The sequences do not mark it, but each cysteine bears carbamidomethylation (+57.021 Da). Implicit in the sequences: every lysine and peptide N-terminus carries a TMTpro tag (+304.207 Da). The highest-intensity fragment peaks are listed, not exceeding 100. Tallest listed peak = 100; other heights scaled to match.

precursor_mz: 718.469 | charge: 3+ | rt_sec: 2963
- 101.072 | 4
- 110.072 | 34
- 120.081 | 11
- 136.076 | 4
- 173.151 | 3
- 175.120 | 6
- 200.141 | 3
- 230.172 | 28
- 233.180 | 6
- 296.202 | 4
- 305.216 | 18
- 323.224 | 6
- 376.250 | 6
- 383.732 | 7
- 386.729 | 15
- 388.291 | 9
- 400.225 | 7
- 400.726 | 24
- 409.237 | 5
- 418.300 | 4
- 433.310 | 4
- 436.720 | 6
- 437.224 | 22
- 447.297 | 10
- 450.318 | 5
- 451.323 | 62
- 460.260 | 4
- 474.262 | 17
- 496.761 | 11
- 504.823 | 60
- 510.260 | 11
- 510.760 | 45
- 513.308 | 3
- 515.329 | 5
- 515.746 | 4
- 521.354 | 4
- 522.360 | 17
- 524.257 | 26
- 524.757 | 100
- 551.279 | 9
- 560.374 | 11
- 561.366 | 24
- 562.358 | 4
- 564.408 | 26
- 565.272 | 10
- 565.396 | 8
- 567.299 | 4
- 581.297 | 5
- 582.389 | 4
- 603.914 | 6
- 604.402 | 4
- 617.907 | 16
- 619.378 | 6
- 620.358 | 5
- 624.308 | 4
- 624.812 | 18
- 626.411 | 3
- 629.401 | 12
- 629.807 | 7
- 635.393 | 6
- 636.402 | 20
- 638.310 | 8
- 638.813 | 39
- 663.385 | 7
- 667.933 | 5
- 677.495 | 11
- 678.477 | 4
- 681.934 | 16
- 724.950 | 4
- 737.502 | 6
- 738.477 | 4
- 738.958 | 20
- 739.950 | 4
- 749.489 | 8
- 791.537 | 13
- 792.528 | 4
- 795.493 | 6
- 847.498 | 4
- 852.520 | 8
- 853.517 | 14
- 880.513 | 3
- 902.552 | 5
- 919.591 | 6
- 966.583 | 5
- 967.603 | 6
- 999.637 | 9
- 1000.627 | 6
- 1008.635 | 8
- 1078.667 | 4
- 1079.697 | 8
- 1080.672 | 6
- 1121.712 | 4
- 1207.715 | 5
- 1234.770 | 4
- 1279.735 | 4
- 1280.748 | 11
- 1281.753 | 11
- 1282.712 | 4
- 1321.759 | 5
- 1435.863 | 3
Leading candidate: KGVDLLQNLIK [0.99]
Formula: C80[13C]21H176N18[15N]6O25 | Matched intensity: 27% | Observed mass: 2152.385 Da
Peak identities:
y1 451.323
y2 564.408
y3 677.495
y4 791.537
y5 919.591
b4 1008.635
b4++ 504.823
b5 1121.712
b5++ 561.366
b6++ 617.907
b7++ 681.934
b8++ 738.958
b9++ 795.493
y1-H2O 433.310
y5-NH3 902.552
Q immonium 101.072
tag ion 305.216

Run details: The specimen is from Mus musculus. Recorded for this sample: material: medial prefrontal cortex. Digest: trypsin. The instrument was Orbitrap Fusion Lumos.